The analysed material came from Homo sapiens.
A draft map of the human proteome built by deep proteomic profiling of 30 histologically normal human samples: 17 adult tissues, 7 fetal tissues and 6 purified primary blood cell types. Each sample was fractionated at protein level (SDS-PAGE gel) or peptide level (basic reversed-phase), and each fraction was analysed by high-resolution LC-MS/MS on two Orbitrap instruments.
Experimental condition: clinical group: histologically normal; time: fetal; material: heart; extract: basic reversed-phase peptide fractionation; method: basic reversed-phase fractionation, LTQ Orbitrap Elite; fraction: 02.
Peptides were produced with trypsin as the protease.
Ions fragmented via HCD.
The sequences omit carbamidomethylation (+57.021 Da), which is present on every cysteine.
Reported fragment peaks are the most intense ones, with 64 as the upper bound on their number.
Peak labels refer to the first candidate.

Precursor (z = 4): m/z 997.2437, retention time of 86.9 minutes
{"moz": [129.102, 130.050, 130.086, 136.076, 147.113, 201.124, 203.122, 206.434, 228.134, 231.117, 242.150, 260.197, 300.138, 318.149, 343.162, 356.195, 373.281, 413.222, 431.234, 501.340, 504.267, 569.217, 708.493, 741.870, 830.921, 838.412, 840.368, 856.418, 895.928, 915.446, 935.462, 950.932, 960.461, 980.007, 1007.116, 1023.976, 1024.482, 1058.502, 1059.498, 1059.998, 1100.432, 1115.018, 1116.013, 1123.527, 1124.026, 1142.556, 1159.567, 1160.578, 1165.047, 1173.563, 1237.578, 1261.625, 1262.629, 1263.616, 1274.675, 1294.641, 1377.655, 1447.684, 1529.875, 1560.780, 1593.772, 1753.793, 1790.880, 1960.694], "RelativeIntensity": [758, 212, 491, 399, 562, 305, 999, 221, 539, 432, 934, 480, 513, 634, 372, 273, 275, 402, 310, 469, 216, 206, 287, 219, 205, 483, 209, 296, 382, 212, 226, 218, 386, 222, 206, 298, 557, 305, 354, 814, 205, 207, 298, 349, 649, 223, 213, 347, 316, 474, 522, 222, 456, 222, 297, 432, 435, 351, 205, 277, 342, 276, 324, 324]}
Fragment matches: {"147.113": "y1", "260.197": "y2", "373.281": "y3", "501.340": "y4", "1261.625": "y10", "1447.684": "y12", "1560.780": "y13", "838.412": "y14(2+)", "895.928": "y15(2+)", "1024.482": "y17(2+)", "1059.998": "y18(2+)", "1124.026": "y19(2+)", "1173.563": "y20(2+)", "1237.578": "y21(2+)", "231.117": "b2", "318.149": "b3", "431.234": "b4", "129.102": "y1-H2O", "130.086": "y1-NH3", "950.932": "y16-H2O(2+)", "1115.018": "y19-H2O(2+)", "1165.047": "y20-NH3(2+)", "300.138": "b3-H2O", "413.222": "b4-H2O", "203.122": "a2", "201.124": "SL internal", "228.134": "QV internal", "242.150": "LQ internal", "343.162": "NDL internal", "356.195": "QVQ internal"}
Peptide call: MVSLLQEKNDLQLQVQAEQDN(+0.98)LADAEERCDQLIK
Est. probability: 0.35
Runners-up: MVSLLQEKN(+0.98)DLQLQVQAEQDNLADAEERCDQLIK 0.25; MVSLLQEKNDLQLQVQ(+0.98)AEQDNLADAEERCDQLIK 0.15; MVSLLQ(+0.98)EKNDLQLQVQAEQDNLADAEERCDQLIK 0.15
The doubt is over which residue is modified.
Protein match: Myosin-7 (MYH7, P12883); Location: 877-910; Organism: Homo sapiens; Observed mass: 3984.946 Da